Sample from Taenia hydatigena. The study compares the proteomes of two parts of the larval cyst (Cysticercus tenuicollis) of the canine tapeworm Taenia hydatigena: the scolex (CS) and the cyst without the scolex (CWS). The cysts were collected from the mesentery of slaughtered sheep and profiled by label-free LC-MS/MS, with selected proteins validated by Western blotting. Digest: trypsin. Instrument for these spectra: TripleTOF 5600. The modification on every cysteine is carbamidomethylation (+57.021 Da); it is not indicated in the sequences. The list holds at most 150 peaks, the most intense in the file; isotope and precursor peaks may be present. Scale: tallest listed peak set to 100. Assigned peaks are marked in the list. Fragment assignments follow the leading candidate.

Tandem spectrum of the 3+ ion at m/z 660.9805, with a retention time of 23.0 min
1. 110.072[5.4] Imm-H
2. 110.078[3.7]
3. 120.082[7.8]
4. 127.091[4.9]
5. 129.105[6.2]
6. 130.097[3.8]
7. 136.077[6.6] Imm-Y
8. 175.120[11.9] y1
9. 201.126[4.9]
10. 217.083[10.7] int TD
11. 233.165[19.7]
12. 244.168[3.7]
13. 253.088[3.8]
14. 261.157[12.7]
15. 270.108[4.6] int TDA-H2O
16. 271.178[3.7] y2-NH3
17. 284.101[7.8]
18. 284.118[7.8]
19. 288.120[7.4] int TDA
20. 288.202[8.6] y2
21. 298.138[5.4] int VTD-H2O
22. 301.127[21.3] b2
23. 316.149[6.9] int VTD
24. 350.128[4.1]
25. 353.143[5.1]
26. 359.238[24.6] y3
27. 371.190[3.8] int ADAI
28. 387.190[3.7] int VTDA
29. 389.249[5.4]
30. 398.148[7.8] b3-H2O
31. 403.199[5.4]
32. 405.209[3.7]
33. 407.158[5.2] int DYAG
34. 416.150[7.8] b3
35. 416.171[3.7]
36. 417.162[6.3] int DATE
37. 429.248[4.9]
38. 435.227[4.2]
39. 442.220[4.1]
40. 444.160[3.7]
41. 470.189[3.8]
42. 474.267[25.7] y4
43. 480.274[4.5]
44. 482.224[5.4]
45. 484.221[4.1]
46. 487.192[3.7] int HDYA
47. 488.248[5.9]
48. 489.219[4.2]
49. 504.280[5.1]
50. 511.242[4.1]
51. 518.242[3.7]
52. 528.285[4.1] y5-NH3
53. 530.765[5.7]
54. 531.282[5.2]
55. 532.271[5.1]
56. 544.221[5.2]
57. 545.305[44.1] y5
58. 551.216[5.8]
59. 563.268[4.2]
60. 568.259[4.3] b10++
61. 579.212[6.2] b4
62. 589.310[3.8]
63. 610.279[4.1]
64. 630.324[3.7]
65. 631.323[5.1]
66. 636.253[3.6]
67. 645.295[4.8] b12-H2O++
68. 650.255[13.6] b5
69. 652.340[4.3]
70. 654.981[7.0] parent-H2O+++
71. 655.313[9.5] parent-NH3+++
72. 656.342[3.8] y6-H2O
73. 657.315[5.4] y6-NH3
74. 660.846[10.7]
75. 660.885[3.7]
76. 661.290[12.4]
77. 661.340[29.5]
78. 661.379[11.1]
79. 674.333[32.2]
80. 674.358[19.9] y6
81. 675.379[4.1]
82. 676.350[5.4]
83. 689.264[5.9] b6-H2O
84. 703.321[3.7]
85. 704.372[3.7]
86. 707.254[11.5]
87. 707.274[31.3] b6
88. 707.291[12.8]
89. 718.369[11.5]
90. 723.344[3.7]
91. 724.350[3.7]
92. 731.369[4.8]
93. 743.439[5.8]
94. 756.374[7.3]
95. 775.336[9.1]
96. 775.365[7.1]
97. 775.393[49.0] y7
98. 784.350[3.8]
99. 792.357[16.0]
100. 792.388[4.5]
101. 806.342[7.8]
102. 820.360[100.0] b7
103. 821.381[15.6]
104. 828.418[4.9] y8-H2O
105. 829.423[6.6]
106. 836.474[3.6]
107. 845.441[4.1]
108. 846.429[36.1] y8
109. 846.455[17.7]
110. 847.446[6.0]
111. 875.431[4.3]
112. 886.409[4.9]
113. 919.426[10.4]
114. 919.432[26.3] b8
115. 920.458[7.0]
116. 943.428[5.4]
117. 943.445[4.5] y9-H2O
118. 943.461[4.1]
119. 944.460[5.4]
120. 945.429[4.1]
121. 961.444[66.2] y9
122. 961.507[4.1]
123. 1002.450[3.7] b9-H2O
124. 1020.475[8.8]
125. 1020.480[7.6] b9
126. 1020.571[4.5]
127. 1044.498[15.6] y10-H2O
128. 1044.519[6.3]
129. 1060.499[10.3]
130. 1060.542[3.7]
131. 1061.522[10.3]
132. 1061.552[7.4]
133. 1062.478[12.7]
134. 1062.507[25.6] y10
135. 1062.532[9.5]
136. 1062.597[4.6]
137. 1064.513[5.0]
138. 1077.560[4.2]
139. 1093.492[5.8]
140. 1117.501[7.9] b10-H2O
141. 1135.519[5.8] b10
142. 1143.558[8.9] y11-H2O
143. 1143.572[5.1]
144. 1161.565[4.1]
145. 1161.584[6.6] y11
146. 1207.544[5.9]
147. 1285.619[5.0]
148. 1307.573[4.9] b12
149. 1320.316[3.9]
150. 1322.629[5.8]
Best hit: YHDYAGIVTDATEADAIR
Certainty: 99%
Mods: none
Monoisotopic mass: 1979.9225 Da
Mass error: -1.4 ppm
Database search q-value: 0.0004
Precursor neutral mass: 1979.920 Da